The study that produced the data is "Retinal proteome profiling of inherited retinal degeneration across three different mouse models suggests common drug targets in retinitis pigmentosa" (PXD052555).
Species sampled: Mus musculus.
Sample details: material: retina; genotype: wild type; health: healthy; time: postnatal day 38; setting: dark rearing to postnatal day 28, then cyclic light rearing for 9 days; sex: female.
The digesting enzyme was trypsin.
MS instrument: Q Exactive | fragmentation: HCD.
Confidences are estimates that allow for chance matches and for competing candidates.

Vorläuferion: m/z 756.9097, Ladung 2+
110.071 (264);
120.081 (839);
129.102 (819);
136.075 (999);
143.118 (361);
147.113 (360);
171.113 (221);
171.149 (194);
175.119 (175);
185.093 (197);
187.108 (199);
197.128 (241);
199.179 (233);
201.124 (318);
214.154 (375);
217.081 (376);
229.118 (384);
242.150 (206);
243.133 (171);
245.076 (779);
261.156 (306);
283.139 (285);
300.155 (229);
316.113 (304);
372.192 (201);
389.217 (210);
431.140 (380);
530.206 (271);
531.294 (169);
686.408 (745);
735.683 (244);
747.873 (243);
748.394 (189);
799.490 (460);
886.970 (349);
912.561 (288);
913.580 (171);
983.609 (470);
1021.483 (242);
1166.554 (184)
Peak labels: 147.11 -> y1 | 686.41 -> y6 | 799.49 -> y7 | 983.61 -> y9 | 245.08 -> b2 | 316.11 -> b3 | 431.14 -> b4 | 530.21 -> b5 | 129.10 -> y1-H2O | 217.08 -> a2 | 748.39 -> prec-NH3 2+
Best hit: DEADVALLPTIVEK
Confidence: 99%
Lower-ranked matches: none close
PTMs: none
Bonds covered: 7 of 13
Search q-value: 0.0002
From protein: PAX3- and PAX7-binding protein 1 (Paxbp1, P58501)